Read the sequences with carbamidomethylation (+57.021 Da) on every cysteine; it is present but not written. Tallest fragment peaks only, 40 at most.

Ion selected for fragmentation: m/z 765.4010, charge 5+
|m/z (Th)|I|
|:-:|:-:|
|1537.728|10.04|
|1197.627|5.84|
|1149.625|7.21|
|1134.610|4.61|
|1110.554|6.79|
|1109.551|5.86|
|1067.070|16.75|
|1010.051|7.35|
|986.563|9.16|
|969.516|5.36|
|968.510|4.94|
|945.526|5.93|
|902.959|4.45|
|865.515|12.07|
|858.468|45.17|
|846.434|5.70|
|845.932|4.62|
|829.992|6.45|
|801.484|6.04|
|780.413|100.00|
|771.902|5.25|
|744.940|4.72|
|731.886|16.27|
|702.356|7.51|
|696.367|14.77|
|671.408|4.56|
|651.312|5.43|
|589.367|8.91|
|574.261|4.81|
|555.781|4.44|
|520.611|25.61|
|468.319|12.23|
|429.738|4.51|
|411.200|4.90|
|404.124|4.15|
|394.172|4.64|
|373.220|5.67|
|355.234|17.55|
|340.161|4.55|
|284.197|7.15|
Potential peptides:
1. VIAALKPPFPVHAFIGACENMPAGNAYKPGDILTSR, 99%
Modifications: only the fixed ones; Molecular formula: C174H272N46O47S2; Calculated monoisotopic mass: 3821.9749 Da; Matched intensity: 84%; Cleavages seen: 18 of 35; Precursor neutral mass: 3821.969 Da; Stretches of unproven order: V1-A3, K6-A13, G24-A26, P29-D31, I32-R36
Labelled peaks: {"589.367": "y5+", "858.468": "y8+", "429.738": "y8++", "986.563": "y9+", "1149.625": "y10+", "696.367": "y13++", "731.886": "y14++", "780.413": "y15++", "520.611": "y15+++", "845.932": "y16++", "902.959": "y17++", "284.197": "b3+", "355.234": "b4+", "468.319": "b5+", "671.408": "b13++", "744.940": "b14++", "801.484": "b15++", "829.992": "b16++", "865.515": "b17++", "945.526": "b18++", "1010.051": "b19++", "1067.070": "b20++", "771.902": "y15-NH3++", "340.161": "int PAGN", "404.124": "int CEN", "411.200": "int PAGNA", "574.261": "int PAGNAY", "846.434": "y16++ isotope"}

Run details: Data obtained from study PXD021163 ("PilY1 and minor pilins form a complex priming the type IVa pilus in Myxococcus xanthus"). The sample analysed here came from Myxococcus xanthus DK 1622. The sample: strain: DK1622 derivative. The protein sample was treated with trypsin for digestion. What were the spectra measured on? Q Exactive.